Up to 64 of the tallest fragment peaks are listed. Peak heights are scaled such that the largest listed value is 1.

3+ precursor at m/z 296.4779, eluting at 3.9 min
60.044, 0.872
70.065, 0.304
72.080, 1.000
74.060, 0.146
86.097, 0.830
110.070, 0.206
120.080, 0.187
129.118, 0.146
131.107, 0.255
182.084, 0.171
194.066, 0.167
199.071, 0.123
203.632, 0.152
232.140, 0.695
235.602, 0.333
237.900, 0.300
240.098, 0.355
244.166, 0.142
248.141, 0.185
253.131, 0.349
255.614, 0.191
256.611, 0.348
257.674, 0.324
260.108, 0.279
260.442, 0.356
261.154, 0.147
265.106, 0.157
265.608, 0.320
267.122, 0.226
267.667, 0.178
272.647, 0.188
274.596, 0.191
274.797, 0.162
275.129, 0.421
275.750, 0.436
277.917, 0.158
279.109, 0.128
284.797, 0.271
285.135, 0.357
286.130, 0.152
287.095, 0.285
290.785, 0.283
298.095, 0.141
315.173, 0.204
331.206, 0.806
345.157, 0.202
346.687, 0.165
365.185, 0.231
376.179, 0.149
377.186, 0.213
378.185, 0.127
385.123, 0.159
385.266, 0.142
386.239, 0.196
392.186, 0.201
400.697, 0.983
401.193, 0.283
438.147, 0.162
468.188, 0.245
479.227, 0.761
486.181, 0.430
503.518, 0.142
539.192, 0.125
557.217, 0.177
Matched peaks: 232.140 y2 +GR, 331.206 y3 +V, 400.697 y7 2+, 385.123 b3 +SC(cam)H, 486.181 b4 +T, 557.217 b5 +A, 279.109 b5 2+, 392.186 y7-NH3 2+, 60.044 a1, 72.080 V immonium, 74.060 T immonium, 110.070 H immonium
Top hit: SC(cam)HTAVGR - leaning
Measured neutral mass: 886.412 Da

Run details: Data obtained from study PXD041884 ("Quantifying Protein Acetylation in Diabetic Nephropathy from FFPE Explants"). Taxon: Homo sapiens. Sample details: material: kidney explant tissue (formalin-fixed paraffin-embedded); clinical group: diabetic kidney disease. Cleaved with trypsin. Run on 6550 iFunnel Q-TOF LC/MS, fragmented with CID.